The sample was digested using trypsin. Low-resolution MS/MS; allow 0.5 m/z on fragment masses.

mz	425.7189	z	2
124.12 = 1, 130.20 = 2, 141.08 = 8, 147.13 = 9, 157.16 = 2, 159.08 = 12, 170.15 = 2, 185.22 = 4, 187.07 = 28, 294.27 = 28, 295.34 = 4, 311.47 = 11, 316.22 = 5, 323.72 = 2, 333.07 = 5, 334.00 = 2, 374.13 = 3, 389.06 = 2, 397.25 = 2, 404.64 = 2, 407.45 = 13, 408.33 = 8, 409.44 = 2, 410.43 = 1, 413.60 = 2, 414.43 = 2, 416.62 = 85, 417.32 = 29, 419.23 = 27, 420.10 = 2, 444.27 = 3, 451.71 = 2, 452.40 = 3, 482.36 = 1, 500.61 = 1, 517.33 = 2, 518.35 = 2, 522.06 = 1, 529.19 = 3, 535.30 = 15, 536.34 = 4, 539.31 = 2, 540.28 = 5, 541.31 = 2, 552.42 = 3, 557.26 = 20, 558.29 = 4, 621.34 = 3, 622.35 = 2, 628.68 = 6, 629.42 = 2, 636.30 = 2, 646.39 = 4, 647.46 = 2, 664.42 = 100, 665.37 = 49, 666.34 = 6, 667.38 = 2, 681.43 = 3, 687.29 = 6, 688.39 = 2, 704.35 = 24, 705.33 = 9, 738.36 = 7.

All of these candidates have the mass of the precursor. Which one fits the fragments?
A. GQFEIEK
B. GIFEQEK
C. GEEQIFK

C; GEEQIFK.

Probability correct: 99%
Assignments: y1+ (147.13), y2+ (294.27), y3+ (407.45), y4+ (535.30), y5+ (664.42), b2+ (187.07), b3+ (316.22), b4+ (444.27), b5+ (557.26), b6+ (704.35), y1-NH3+ (130.20), y4-NH3+ (518.35), y5-H2O+ (646.39), b5-NH3+ (540.28), b6-NH3+ (687.29), a2+ (159.08), precursor-H2O++ (416.62), y4+ 13C (536.34), b5-NH3+ 13C (541.31), b5+ 13C (558.29), y5+ 13C (665.37), b6-NH3+ 13C (688.39), b6+ 13C (705.33)